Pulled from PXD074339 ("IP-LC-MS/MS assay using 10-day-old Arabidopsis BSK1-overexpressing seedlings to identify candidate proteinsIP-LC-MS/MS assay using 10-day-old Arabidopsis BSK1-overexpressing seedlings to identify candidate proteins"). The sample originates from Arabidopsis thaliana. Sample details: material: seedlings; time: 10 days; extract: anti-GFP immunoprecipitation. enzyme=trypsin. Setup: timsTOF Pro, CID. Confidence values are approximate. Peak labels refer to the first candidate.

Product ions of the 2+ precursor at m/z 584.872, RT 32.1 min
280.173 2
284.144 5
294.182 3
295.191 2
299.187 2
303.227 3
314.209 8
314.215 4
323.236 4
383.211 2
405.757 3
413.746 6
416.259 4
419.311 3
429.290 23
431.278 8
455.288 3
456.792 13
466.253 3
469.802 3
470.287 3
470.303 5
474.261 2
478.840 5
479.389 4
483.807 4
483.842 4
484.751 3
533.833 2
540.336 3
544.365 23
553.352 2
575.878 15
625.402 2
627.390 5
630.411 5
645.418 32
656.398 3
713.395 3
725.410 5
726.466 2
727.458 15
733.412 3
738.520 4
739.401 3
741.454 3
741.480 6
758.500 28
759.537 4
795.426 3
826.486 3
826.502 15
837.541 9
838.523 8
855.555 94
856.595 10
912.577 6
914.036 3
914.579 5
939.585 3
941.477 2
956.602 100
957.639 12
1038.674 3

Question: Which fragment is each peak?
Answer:
  956.602 y8
  855.555 y7
  645.418 y5
  758.500 y6
  544.365 y4
  575.878 precursor-H2O++
  837.541 y7-H2O
  431.278 y3
  838.523 y7-NH3
  314.209 b3
  741.480 y6-NH3
  469.802 y8-H2O++
  470.287 y8-NH3++
  939.585 y8-NH3
  625.402 b6

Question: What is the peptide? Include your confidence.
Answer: LVTPLTLQRK
Estimated probability: 0.99

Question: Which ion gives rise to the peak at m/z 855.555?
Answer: The ion y7 gives the peak at m/z 855.555; it corresponds to the last 7 residues (PLTLQRK), charge 1+.

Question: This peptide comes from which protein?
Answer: Small ribosomal subunit protein eS6z (RPS6A, O48549), residues 183 to 192 (other genes whose proteins hold it: 4).

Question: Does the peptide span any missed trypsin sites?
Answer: The count is 1, after R9.